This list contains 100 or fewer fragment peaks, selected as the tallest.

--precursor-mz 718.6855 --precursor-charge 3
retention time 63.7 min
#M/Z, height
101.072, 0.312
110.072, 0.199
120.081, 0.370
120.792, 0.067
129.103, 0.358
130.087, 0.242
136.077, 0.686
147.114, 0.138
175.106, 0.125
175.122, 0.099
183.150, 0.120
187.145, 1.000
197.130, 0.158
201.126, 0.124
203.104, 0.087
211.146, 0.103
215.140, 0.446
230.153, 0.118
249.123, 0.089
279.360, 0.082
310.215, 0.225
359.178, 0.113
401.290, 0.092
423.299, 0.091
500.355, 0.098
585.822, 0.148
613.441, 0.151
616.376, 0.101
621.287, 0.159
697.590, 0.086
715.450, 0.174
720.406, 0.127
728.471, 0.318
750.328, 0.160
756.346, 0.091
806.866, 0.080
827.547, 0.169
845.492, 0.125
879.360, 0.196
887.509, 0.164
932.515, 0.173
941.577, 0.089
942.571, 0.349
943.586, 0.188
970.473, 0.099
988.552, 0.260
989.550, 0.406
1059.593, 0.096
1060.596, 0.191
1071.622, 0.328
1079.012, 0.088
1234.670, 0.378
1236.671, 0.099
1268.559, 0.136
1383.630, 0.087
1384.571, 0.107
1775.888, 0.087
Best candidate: TLVDITKDFELEETDEEK
Confidence: 90%
Calculated monoisotopic mass: 2153.0263 Da
Mass error: +3.9 ppm
Cleavages seen: 9 of 17
Measured neutral mass: 2153.035 Da
Order not shown by the fragments: T1-L2, V3-I5, K7-D8, F9-L11, T14-D15
Peaks accounted for: 147.114: y1 +K; 203.104: y3(2+) +EE; 621.287: y5 +TD; 750.328: y6 +E; 879.360: y7 +E; 1268.559: y10 +FEL; 756.346: y12(2+) +KD; 806.866: y13(2+) +T; 970.473: y16(2+) +VDI; 215.140: b2 +TL; 129.103: y1-18; 130.087: y1-17; 197.130: b2-18; 187.145: a2; 120.081: imm(F)

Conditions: Biological source: Saccharomyces cerevisiae. Recorded for this sample: material: mitochondria; genotype: fmp40 deletion; method: Orbitrap Exploris 480, DDA positive mode. The proteins had been digested by trypsin. Fragmentation = HCD.